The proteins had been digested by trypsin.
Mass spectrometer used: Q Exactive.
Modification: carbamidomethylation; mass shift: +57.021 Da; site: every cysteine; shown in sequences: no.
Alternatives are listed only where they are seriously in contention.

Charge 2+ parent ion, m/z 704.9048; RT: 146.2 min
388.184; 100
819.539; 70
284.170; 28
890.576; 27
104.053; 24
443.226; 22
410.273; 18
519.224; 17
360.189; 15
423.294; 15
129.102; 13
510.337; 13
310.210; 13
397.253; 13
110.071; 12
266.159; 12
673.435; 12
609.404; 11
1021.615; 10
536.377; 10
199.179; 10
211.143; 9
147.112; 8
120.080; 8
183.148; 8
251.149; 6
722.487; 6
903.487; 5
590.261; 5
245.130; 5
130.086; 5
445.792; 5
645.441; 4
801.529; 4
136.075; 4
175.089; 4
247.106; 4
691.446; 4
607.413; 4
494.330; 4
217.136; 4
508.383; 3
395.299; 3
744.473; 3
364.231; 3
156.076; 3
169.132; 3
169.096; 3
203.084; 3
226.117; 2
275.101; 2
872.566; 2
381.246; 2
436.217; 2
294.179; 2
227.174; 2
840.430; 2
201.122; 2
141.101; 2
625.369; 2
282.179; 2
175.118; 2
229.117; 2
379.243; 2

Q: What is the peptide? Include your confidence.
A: (-17.03)-QYLMAPLVLLHK (99%)

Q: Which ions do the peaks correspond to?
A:
147.112: y1
284.170: y2
397.253: y3
510.337: y4
609.404: y5
722.487: y6
819.539: y7
410.273: y7++
890.576: y8
445.792: y8++
1021.615: y9
275.101: b2
388.184: b3
519.224: b4
590.261: b5
129.102: y1-H2O
130.086: y1-NH3
266.159: y2-H2O
379.243: y3-H2O
247.106: a2
360.189: a3
141.101: int(AP-CO)
169.096: int(AP)
175.089: int(MA-CO)
183.148: int(PL-CO)
199.179: int(LL-CO)
203.084: int(MA)
211.143: int(PL)
217.136: int(LM-CO)
227.174: int(LL)
245.130: int(LM)
251.149: int(LH)
282.179: int(APL)
310.210: int(PLV)
364.231: int(LLH)
381.246: int(APLV)
423.294: int(PLVL)
536.377: int(PLVLL)
673.435: int(PLVLLH)
104.053: imm. M
110.071: imm. H
136.075: imm. Y

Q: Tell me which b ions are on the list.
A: b2, b3, b4 and b5.

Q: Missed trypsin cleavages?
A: No.

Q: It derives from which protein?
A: Hydroperoxide isomerase ALOXE3-like (LOC115580558, A0A671TZ57), residues 343 to 354; the same sequence is also encoded elsewhere (other genes: 6).